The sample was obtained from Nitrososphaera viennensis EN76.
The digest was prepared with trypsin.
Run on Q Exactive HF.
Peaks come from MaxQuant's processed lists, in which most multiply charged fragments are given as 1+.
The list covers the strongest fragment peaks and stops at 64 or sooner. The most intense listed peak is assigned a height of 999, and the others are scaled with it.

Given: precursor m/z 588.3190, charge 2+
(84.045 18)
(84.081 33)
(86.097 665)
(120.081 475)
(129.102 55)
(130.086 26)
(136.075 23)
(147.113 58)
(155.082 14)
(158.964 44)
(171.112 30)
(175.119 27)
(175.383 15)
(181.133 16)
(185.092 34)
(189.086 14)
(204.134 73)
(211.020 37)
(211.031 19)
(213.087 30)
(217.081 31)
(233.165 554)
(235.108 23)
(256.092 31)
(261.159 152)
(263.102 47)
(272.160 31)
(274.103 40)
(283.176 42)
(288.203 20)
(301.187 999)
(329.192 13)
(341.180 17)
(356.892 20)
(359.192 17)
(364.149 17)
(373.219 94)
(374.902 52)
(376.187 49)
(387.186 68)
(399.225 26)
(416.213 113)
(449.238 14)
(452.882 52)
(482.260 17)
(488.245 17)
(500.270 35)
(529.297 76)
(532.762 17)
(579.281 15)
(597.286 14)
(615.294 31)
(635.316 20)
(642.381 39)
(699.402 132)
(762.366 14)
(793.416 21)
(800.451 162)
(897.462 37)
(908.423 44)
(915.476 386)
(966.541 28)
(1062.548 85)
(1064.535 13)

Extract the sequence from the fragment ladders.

The precursor has m/z 588.3190 and charge 2+, which gives a neutral mass of 1174.623 Da.

y series, read from the C-terminus, starting from water plus a proton (19.018):
y1 147.113: +128.095 = K
y2 204.134: +57.021 = G
y3 301.187: +97.053 = P
y4 416.213: +115.026 = D
y5 529.297: +113.084 = L/I
y6 642.381: +113.084 = L/I
y7 699.402: +57.021 = G
y8 800.451: +101.049 = T
y9 915.476: +115.025 = D
y10 1062.548: +147.072 = F
From the last y ion to the whole peptide (MH+): 113.08 = L/I

b ladder, read from the N-terminal end, beginning with a proton (1.007):
b2 261.159: +260.152 = a gap, perhaps F + L/I
b3 376.187: +115.028 = D

This spectrum was matched to LFDTGLLDPGK, which has a computed mass of 1174.623 Da. The steps do not tell L from I, so the letters chosen there are not shown by the ladders.

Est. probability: 0.99
Fragment ions:
- 84.081: K-NH3 immonium
- 86.097: L/I immonium
- 120.081: F immonium
- 129.102: y1-H2O
- 130.086: y1-NH3
- 147.113: y1
- 155.082: internal PG
- 171.112: internal GL
- 185.092: internal DP-CO
- 189.086: internal DT-CO
- 204.134: y2
- 213.087: internal DP
- 217.081: internal DT
- 233.165: a2
- 235.108: internal FD-CO
- 256.092: internal DTG-H2O
- 261.159: b2
- 263.102: internal FD
- 272.160: internal TGL
- 274.103: internal DTG
- 283.176: y3-H2O
- 301.187: y3
- 364.149: internal FDT
- 376.187: b3
- 387.186: internal DTGL
- 399.225: internal GLLD
- 416.213: y4
- 449.238: y9-H2O++
- 529.297: y5
- 642.381: y6
- 699.402: y7
- 800.451: y8
- 897.462: y9-H2O
- 915.476: y9
- 1062.548: y10